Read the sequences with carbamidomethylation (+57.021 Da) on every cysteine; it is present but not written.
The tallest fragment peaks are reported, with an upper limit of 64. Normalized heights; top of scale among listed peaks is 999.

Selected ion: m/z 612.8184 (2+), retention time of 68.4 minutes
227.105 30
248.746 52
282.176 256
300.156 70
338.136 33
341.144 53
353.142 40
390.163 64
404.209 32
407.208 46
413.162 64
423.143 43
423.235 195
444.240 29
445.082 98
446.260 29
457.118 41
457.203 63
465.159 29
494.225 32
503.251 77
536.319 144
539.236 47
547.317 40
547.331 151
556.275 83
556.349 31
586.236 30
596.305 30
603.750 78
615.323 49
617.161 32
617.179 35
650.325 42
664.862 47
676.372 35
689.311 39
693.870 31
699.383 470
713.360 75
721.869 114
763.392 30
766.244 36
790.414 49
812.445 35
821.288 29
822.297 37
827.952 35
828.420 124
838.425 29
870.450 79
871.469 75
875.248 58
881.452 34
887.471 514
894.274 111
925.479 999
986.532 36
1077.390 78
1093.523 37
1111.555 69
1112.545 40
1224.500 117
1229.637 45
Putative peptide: IGEPEYLFTR (confidence 99%)
PTMs: none | Formula: C57H85N13O17 | Calculated monoisotopic mass: 1223.6186 Da | Bonds covered: 6 of 9 | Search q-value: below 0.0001 | Protein match: Probable methionine--tRNA ligase, cytoplasmic (rar1, Q9UUF2) | Residues: 754-763 | Organism: Schizosaccharomyces pombe | Precursor neutral mass: 1223.622 Da
Annotated peaks: 300.156 b(3), 390.163 internal-PEY, 423.235 y(3), 503.251 internal-PEYL, 536.319 y(4), 556.275 y(9)(2+), 689.311 b(6), 699.383 y(5), 828.420 y(6), 925.479 y(7), 1093.523 y(9)-H2O

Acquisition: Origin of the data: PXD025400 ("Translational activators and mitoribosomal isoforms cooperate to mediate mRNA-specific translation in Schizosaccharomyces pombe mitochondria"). Sampled organism(s): Schizosaccharomyces pombe 927. Anti-cMyc immunoprecipitation from mitochondria (Mg2+), short SDS-PAGE migration, Coomassie staining, in-gel trypsin digestion; nanoElute C18 Aurora column 100 min gradient, timsTOF Pro PASEF DDA, m/z 100-1700. Digest: trypsin. The experiment used timsTOF Pro as its mass spectrometer.